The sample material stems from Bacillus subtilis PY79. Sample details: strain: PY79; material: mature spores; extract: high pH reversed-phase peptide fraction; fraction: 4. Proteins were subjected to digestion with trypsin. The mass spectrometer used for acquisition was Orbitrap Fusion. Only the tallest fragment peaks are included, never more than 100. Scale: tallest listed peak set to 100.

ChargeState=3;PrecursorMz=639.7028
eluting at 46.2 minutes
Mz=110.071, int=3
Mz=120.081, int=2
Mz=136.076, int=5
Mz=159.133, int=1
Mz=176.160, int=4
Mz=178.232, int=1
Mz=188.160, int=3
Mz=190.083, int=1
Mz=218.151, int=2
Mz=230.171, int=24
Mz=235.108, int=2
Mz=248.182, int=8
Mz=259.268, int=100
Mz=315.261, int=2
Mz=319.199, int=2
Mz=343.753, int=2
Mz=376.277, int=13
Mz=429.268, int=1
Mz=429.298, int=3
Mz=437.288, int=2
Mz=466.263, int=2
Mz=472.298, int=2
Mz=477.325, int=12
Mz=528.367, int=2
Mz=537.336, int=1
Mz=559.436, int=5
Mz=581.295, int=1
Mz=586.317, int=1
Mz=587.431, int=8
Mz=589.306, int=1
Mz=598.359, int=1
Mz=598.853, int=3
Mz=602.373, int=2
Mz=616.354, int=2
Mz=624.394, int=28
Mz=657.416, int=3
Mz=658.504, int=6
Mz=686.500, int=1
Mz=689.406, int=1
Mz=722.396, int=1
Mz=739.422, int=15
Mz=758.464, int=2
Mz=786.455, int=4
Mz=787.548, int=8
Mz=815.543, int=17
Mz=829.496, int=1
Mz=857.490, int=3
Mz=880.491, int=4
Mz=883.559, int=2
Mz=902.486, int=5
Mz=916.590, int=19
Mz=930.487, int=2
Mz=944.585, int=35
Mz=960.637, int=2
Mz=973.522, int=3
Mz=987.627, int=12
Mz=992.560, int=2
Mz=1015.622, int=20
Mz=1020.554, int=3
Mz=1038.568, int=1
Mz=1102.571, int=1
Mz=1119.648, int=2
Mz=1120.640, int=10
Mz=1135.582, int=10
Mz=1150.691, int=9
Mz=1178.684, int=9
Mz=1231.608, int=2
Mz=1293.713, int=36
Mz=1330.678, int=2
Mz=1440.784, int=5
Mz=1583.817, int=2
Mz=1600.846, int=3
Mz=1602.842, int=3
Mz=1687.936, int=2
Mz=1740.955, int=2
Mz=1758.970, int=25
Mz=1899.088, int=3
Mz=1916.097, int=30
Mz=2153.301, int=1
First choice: (+229.16)-K(+229.16)VEEAYN(+0.98)FTK(+229.16) (confident, 99%)
Formula: C80[13C]12H144N15[15N]3O25; Theoretical neutral mass: 1916.0864 Da; Precursor error: +0.1 ppm; Intensity explained: 53%; Bonds covered: 9 of 9; Protein: Small ribosomal subunit protein uS2 (rpsB, P21464); Location: 49-58; Precursor neutral mass: 1916.087 Da; Order not shown by the fragments: none
Peak labels:
immonium F 120.081
immonium Y 136.076
cleaved tag 230.171
int(AY) 235.108
b(2)++ 343.753
y(1)+ 376.277
y(2)+ 477.325
a(1)+ 559.436
b(1)+ 587.431
y(3)+ 624.394
a(2)+ 658.504
b(2)+ 686.500
y(4)-NH3+ 722.396
y(4)+ 739.422
a(3)+ 787.548
b(3)+ 815.543
y(5)+ 902.486
a(4)+ 916.590
b(4)+ 944.585
y(6)+ 973.522
a(5)+ 987.627
b(5)+ 1015.622
y(7)+ 1102.571
a(6)+ 1150.691
b(6)+ 1178.684
y(8)+ 1231.608
b(7)+ 1293.713
y(9)+ 1330.678
b(8)+ 1440.784